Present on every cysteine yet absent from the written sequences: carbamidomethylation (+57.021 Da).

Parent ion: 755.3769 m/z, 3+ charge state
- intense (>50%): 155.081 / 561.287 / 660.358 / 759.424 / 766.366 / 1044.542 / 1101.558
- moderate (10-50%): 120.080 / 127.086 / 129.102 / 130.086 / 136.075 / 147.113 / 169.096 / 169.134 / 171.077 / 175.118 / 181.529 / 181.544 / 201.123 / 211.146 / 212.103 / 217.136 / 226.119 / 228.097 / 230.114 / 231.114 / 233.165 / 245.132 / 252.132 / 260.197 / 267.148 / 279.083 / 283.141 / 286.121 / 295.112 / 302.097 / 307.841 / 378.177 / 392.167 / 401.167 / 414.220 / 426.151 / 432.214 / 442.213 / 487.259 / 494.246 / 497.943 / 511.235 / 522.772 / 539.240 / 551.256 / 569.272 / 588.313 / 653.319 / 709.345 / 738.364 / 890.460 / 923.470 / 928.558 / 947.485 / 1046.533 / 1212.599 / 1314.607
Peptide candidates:
1) IMM[Oxidation]FIGGPATQGPGMVVGDELK, 0.95
PTMs: oxidation on M3 | Elemental formula: C99H162N24O30S3 | Calculated mass: 2263.1051 Da | Precursor error: +1.7 ppm | Intensity explained: 69% | Cleavages seen: 14 of 21 | From protein: Protein transport protein Sec23A (Sec23a, Q01405) | Location: 286-307 | Measured neutral mass: 2263.109 Da | Residues the ladder does not order: I1-M2, I5-G6, P8-Q11, G18-E20
Matched peaks: 147.113 y(1), 260.197 y(2), 561.287 y(5), 660.358 y(6), 759.424 y(7), 890.460 y(8), 947.485 y(9), 1044.542 y(10), 522.772 y(10)++, 1101.558 y(11), 245.132 b(2), 392.167 b(3), 539.240 b(4), 709.345 b(6), 766.366 b(7), 129.102 y(1)-H2O, 130.086 y(1)-NH3, 1212.599 y(12)-NH3, 217.136 a(2), 738.364 a(7), 127.086 internal GP-CO, 155.081 internal GP, 169.096 internal PA, 212.103 internal GGP, 226.119 internal GPA, 230.114 internal TQ, 279.083 internal MM[Oxidation], 283.141 internal QGP, 286.121 internal PGM, 295.112 internal M[Oxidation]F, 302.097 internal GDE, 401.167 internal VGDE, 426.151 internal MM[Oxidation]F, 120.080 immonium F

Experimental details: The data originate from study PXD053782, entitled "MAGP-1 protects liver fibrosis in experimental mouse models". The analysed material came from Mus musculus. Sample details: material: liver extracellular matrix scaffold; genotype: wild type (Mfap2+/+ littermate); treatment: carbon tetrachloride (CCl4) injection; time: 8 weeks of CCl4; extract: decellularized insoluble matrix, in-solution digest. Proteolytic enzyme: trypsin. Instrument = LTQ Orbitrap Elite; fragmentation = HCD.